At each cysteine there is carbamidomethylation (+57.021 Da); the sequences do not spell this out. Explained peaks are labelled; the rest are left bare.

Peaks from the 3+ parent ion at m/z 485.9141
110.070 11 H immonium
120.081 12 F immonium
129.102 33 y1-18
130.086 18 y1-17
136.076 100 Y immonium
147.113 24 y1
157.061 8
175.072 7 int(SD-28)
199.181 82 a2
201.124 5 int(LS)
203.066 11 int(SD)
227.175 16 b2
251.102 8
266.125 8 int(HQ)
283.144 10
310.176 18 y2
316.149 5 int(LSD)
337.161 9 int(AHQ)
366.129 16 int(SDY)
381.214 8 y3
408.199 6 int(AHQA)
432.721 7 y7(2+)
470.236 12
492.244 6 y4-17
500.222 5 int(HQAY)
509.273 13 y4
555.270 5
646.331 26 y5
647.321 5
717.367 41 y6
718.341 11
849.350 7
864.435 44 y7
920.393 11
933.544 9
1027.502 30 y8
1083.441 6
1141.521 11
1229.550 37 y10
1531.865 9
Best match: LLSDYFAHQAYK (0.99)
Elemental formula: C69H98N16O19
Matched intensity: 84%
Cleavages seen: 9 of 11
Source protein: glutamate--tRNA ligase (SMACR_05130, A0A8S8ZMM9)
Species: Sordaria macrospora
Specificity: one end was not made by the enzyme
Order not shown by the fragments: S3-D4

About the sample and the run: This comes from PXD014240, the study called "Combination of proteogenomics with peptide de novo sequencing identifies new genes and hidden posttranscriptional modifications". In terms of species, the sample is from Sordaria macrospora. Sample details: strain: R19027 (wild type); genotype: wild type; genome: PRJNA391581; material: mycelium; time: 7 days; medium: BMM liquid medium; method: trypsin digestion, pH 8. Digestion was done with trypsin.